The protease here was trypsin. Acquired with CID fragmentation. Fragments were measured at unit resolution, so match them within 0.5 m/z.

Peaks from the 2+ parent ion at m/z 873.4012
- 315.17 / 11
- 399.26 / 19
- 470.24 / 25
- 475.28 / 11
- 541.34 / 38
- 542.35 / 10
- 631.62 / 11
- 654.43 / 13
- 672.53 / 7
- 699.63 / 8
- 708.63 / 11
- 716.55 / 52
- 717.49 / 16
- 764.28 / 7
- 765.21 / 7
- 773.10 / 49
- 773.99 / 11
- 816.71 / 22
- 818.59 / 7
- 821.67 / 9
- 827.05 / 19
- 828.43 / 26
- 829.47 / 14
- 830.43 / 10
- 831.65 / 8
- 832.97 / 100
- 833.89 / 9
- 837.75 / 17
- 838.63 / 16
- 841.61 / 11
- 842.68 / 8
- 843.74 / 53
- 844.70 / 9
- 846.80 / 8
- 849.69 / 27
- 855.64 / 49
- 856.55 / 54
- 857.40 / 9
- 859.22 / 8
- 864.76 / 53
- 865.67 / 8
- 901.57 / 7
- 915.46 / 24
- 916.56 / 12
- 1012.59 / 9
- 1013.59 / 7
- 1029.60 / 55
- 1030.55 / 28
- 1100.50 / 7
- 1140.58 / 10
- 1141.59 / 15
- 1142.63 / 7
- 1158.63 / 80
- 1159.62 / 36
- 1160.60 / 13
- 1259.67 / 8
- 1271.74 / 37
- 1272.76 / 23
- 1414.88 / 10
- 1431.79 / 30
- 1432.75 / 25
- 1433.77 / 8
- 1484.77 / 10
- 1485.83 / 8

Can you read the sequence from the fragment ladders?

Precursor at m/z 873.4012 and 2+, hence neutral mass 1744.788 Da.

The y series is read from the C-terminus and starts from water plus a proton (19.018):
y? 399.26: +380.24 = an unassigned stretch
y? 470.24: +70.98 = A
y? 541.34: +71.10 = A
y? 654.43: +113.09 = L/I
y? 828.43: +174.00 = possibly S + S
y? 915.46: +87.03 = S
y? 1029.60: +114.14 = N
y? 1158.63: +129.03 = E
y? 1271.74: +113.11 = L/I
y? 1431.79: +160.05 = C(+57.02)
Remainder from the last y ion to MH+: 314.01 = perhaps K/Q + W (order unknown)

b ions read from the N-terminal end; the starting point is a proton (1.007):
b? 315.17: +314.16 = perhaps K/Q + W (order unknown)
b? 475.28: +160.11 = C(+57.02)
b? 1484.77: +1009.49 = an unassigned stretch
What is left from the last b ion to MH+ less water: 243.01 = perhaps D + K/Q, or E + N, or G + W, or R + S (order unknown)

Joining the ladders at b 1484.77 and y 399.26: 137.23 = H

These steps get as far as [gap 314.16]C[Carbamidomethyl]LENS[gap 174.00]LAAH[gap 243.01], leaving the gaps open. L is written for L/I.

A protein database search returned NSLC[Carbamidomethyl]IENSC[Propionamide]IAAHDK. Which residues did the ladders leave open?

314.16: NSL, 314.159 by calculation
174.00: C[Propionamide], 174.046 by calculation
243.01: DK, 243.122 by calculation
Whole peptide: calculated 1744.787 Da, measured 1744.788.

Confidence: fairly confident, 90%
Annotated peaks:
315.17 b3
399.26 y3
470.24 y4
475.28 b4
541.34 y5
542.35 y5 M+1
654.43 y6
699.63 b6-18
716.55 y12^2+
773.10 y13^2+
816.71 y14^2+
828.43 y7
829.47 y7 M+1
864.76 prec-18^2+
901.57 b8-17
915.46 y8
916.56 y8 M+1
1012.59 y9-17
1013.59 y9-17 M+1
1029.60 y9
1030.55 y9 M+1
1140.58 y10-18
1141.59 y10-17
1142.63 y10-17 M+1
1158.63 y10
1159.62 y10 M+1
1259.67 b11-17
1271.74 y11
1272.76 y11 M+1
1431.79 y12
1432.75 y12 M+1
1484.77 b13
1485.83 b13 M+1